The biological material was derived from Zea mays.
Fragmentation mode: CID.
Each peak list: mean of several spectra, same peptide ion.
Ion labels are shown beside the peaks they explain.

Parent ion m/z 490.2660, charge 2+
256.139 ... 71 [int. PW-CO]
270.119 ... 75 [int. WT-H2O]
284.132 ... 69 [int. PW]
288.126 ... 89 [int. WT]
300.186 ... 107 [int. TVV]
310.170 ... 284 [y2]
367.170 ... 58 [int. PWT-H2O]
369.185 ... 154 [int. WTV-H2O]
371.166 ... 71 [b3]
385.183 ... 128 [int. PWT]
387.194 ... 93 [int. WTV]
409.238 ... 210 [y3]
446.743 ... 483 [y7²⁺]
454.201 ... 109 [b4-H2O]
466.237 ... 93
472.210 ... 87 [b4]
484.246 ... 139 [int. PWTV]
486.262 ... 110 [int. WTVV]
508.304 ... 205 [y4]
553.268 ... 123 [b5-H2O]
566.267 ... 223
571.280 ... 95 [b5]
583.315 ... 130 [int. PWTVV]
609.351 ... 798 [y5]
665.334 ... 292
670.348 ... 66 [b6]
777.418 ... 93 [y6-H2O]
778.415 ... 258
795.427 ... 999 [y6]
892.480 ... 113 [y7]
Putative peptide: SPWTVVYK (0.99)
Formula: C48H70N10O12
Stretches of unproven order: Y7-K8